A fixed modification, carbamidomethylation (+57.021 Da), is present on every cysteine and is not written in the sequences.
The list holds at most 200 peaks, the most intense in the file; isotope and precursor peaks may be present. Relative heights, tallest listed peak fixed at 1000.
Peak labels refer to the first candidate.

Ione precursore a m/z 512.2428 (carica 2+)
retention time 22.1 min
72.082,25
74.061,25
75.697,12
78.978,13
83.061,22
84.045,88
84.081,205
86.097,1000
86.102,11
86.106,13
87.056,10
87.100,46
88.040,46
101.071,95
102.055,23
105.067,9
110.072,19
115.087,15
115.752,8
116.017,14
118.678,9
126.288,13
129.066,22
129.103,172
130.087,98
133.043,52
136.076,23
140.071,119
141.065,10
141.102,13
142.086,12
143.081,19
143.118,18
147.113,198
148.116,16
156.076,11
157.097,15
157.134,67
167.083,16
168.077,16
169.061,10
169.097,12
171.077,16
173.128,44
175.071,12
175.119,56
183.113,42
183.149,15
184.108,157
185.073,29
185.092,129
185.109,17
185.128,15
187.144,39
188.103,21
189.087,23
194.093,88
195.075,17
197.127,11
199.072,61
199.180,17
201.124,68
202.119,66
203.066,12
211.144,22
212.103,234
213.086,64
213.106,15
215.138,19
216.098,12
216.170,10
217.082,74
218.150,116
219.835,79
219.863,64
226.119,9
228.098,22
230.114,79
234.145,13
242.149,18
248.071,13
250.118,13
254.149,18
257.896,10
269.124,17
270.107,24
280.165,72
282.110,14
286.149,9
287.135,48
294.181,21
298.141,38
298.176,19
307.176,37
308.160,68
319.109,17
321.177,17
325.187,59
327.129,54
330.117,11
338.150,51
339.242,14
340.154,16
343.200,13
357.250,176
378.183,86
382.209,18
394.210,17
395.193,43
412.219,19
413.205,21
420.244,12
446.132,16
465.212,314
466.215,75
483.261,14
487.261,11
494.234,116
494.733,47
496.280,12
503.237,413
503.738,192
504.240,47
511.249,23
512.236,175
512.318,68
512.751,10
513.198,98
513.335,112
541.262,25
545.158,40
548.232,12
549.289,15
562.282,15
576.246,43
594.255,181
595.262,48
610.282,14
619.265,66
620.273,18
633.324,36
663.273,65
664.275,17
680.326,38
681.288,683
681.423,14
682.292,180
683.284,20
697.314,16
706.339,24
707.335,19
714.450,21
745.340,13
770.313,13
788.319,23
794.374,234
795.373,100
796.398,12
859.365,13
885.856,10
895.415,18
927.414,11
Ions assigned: 147.113 -> y1 | 218.150 -> y2 | 378.183 -> y3 | 465.212 -> y4 | 594.255 -> y5 | 681.288 -> y6 | 794.374 -> y7 | 895.415 -> y8 | 230.114 -> b2 | 343.200 -> b3 | 129.103 -> y1-H2O | 130.087 -> y1-NH3 | 201.124 -> y2-NH3 | 576.246 -> y5-H2O | 663.273 -> y6-H2O | 212.103 -> b2-H2O | 213.086 -> b2-NH3 | 325.187 -> b3-H2O | 412.219 -> b4-H2O | 413.205 -> b4-NH3 | 541.262 -> b5-H2O | 788.319 -> b7-H2O | 859.365 -> b8-H2O | 101.071 -> a1 | 202.119 -> a2 | 503.237 -> precursor-H2O^2 | 187.144 -> internal TI-CO | 189.087 -> internal SE-CO | 197.127 -> internal TI-H2O | 199.072 -> internal SE-H2O | 215.138 -> internal TI | 217.082 -> internal SE | 248.071 -> internal SC | 319.109 -> internal SCA | 74.061 -> immonium T | 84.045 -> immonium E-H2O | 84.081 -> immonium K-NH3 | 86.097 -> immonium L/I | 102.055 -> immonium E | 133.043 -> immonium C(cam) | 148.116 -> y1+i | 213.106 -> b2-H2O+i | 466.215 -> y4+i | 503.738 -> precursor-H2O^2+i | 504.240 -> precursor-H2O^2+2i | 595.262 -> y5+i | 664.275 -> y6-H2O+i | 682.292 -> y6+i | 795.373 -> y7+i
Possible peptides:
  QTISESCAK (confidence 99%)
Modifications: only the fixed ones; Formula: C40H70N12O17S; Mass error: +0.8 ppm; Bonds covered: 8 of 8; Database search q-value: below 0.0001; Source protein: Guanine nucleotide-binding protein subunit gamma-1 (Ggamma1, P38040); Protein positions: 27-35; Protein's organism: Drosophila melanogaster; Precursor neutral mass: 1022.471 Da; Order taken from the database: none

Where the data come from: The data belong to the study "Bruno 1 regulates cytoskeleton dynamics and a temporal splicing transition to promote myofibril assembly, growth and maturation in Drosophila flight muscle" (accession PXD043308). This sample is of Drosophila melanogaster origin. Experimental condition: material: flight muscle. Digestion enzyme: trypsin. Fragmentation was carried out by HCD, with Q Exactive HF as the instrument.